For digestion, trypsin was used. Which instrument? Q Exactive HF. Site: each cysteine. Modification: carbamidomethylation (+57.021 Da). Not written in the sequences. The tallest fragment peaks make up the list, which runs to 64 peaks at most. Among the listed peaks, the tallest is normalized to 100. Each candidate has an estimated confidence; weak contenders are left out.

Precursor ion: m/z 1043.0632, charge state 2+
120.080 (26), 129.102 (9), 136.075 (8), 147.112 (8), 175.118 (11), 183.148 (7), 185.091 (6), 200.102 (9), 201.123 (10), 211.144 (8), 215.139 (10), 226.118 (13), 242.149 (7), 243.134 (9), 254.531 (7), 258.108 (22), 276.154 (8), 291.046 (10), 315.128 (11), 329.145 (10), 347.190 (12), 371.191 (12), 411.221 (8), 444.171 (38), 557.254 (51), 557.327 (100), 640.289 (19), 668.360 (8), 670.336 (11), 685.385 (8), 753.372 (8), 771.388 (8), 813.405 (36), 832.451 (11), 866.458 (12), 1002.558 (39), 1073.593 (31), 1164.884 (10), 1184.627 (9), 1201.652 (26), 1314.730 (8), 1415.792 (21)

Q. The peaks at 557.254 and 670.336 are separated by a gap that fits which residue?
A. Observed difference: 113.082. Matching residue: leucine or isoleucine (L/I). Residue mass: 113.084.

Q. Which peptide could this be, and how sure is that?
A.
* DAQELLTLQAGLFQPLAEK (prob. 0.99)

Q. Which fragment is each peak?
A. 120.080 [imm. F], 129.102 [y1-H2O], 147.112 [y1], 183.148 [int PL-CO], 200.102 [int AQ], 211.144 [int PL], 215.139 [int LT], 226.118 [int QP], 242.149 [int LQ], 243.134 [int EL], 258.108 [int QE], 276.154 [y2], 315.128 [b3], 329.145 [int AQE], 347.190 [y3], 371.191 [int QEL], 411.221 [int PLAE], 444.171 [b4], 557.254 [b5], 557.327 [y5], 668.360 [y6-NH3], 670.336 [b6], 685.385 [y6], 753.372 [b7-H2O], 771.388 [b7], 832.451 [y7], 866.458 [b8-H2O], 1002.558 [y9], 1073.593 [y10], 1184.627 [y11-NH3], 1201.652 [y11], 1314.730 [y12], 1415.792 [y13]